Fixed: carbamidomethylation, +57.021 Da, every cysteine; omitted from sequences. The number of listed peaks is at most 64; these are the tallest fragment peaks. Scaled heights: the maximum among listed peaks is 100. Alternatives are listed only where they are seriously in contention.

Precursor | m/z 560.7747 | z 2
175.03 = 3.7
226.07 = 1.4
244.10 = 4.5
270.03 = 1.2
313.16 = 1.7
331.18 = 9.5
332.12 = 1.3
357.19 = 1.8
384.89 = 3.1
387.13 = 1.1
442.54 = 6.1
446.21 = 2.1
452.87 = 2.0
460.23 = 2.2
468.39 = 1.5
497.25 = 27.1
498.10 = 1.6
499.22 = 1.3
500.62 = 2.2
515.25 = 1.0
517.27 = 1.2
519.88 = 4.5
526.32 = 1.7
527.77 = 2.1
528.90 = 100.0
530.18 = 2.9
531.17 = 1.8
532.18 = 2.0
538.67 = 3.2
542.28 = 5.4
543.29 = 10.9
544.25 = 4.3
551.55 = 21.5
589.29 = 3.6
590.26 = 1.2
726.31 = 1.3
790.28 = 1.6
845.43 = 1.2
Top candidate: IGVM(+15.99)DEERR
Assignment confidence: confident, 98%
Monoisotopic mass: 1119.5343 Da; Share of listed intensity explained: 18%; Precursor neutral mass: 1119.535 Da; Order taken from the database: I1-D5
Marked peaks: y1 (175.03); y2 (331.18); y3 (460.23); y4 (589.29); b5 (532.18); b7 (790.28); precursor-H2O²⁺ (551.55); y4 M+1 (590.26)

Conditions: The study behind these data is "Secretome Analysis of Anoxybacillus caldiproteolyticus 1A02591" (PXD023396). The analysed material came from Thermaerobacillus caldiproteolyticus. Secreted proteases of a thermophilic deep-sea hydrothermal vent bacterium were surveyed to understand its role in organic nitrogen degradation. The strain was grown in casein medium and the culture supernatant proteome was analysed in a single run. Culture supernatant after 12 h at 55°C in casein medium; proteins precipitated with TCA/acetone, denatured in guanidine-HCl, reduced, alkylated, trypsin digested, ZipTip C18 desalted; LC-MS/MS on LTQ Orbitrap Elite. Recorded for this sample: strain: 1A02591; material: culture supernatant (secretome); medium: casein medium (0.3% casein, 0.2% yeast extract, artificial seawater, pH 7.5); time: 12 h growth at 55°C; extract: TCA/acetone precipitated proteins, trypsin digest; genome: JAEILW000000000. The proteins underwent trypsin digestion. The spectra come from LTQ Orbitrap Elite, and fragmentation was by CID. Fragment masses are of low resolution, good to about 0.5 m/z.